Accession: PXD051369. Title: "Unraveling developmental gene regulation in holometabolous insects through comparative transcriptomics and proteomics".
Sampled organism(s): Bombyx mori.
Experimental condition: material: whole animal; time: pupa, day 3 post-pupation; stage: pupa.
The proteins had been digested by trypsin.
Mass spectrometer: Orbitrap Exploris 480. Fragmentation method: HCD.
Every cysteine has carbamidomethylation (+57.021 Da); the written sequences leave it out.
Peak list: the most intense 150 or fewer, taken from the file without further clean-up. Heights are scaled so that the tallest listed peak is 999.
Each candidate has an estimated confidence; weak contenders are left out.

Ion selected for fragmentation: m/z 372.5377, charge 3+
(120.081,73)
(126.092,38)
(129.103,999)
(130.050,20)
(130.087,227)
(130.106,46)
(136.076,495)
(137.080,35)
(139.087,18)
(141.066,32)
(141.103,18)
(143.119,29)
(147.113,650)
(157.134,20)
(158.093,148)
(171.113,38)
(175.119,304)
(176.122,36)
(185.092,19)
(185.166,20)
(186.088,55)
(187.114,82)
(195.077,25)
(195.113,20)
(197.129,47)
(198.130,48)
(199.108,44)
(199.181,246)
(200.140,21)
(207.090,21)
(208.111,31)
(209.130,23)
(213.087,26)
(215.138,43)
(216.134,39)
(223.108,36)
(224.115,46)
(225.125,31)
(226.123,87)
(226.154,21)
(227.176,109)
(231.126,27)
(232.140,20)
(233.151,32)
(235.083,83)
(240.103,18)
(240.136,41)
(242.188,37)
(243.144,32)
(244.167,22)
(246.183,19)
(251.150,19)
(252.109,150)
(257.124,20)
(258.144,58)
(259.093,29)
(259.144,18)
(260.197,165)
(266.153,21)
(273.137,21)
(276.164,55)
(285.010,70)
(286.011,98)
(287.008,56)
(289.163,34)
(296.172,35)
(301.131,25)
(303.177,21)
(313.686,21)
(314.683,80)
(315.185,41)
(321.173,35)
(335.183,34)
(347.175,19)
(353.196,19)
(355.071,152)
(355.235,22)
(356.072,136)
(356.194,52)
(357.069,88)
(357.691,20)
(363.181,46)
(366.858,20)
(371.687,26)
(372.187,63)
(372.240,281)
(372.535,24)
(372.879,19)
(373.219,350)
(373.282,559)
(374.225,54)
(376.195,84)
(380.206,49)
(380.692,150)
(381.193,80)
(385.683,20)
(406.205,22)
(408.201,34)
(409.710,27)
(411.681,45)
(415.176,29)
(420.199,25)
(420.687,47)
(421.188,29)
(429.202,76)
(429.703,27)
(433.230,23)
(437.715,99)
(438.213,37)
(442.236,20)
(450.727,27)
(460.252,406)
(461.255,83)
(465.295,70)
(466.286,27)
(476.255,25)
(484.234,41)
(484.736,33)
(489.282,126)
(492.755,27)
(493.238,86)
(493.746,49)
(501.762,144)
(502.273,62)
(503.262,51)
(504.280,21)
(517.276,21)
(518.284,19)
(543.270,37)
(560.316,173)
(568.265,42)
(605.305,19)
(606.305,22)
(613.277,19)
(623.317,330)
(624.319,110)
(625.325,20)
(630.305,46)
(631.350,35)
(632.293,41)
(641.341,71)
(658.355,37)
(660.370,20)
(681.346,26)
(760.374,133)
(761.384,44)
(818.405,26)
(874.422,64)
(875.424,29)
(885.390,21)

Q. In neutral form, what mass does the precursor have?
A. 1114.591 Da; that is (m/z − 1.00728) times 3.

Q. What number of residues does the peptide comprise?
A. 9 residues in total.

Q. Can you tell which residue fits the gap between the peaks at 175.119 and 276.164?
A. Difference 101.045, in line with threonine (T) (residue mass 101.048).

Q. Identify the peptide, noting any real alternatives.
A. LKNHYSPTR - confident, 99%

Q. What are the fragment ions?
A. 136.076 [imm. Y] | 460.252 [y_4] | 623.317 [y_5] | 175.119 [y_1] | 380.692 [y_6 2+] | 158.093 [y_1-NH3] | 501.762 [y_8 2+] | 760.374 [y_6] | 624.319 [y_5 13C] | 437.715 [y_7 2+] | 461.255 [y_4 13C] | 187.114 [y_3 2+] | 381.193 [y_6 2+ 13C] | 429.202 [y_7-NH3 2+] | 874.422 [y_7] | 276.164 [y_2] | 356.194 [y_3-NH3] | 380.206 [internal KNH] | 543.270 [internal KNHY] | 438.213 [y_7 2+ 13C] | 242.188 [b_2] | 176.122 [y_1 13C] | 137.080 [imm. Y 13C] | 415.176 [internal NHY] | 875.424 [y_7 13C] | 492.755 [y_8-H2O 2+] | 429.703 [y_7-NH3 2+ 13C] | 625.325 [y_5 13C2] | 366.858 [prec-NH3 3+] | 442.236 [y_4-H2O] | 605.305 [y_5-H2O] | 259.144 [y_2-NH3]

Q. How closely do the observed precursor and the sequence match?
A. The deviation from the calculated m/z of 372.5367 is +2.6 ppm.

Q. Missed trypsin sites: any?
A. Missed after K2; count 1.

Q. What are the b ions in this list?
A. b2.

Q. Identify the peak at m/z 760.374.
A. m/z 760.374 = y_6; the last 6 residues (HYSPTR), charge 1+.